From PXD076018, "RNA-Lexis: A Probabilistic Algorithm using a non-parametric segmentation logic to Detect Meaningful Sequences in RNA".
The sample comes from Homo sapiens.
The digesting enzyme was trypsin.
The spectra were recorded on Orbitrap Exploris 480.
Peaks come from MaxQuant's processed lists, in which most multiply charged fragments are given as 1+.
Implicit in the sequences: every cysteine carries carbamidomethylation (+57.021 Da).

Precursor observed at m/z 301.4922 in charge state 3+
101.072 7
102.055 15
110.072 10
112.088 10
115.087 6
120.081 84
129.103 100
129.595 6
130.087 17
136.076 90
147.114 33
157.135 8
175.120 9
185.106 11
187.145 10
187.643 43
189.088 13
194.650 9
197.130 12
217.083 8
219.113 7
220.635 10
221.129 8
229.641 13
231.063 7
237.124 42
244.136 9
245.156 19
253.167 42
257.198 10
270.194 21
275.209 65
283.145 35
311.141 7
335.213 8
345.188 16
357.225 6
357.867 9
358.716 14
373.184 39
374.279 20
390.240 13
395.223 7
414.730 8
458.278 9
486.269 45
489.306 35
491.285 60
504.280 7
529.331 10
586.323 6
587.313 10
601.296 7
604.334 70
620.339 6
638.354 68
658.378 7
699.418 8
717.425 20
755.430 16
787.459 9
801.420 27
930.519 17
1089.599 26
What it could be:
1. TYFTDKK: 0.99
Precursor error: +0.3 ppm | Matched intensity: 44% | From protein: Calnexin (CANX, P27824) | Observed mass: 901.455 Da
Fragment matches:
y1: 147.11
y2: 275.21
y3: 390.24
y4: 491.29
y5: 638.35
y6: 801.42
y1-H2O: 129.10
y1-NH3: 130.09
y2-H2O: 257.20
y2-NH3++: 129.60
y5-H2O: 620.34
a2: 237.12
imm(F): 120.08
imm(Y): 136.08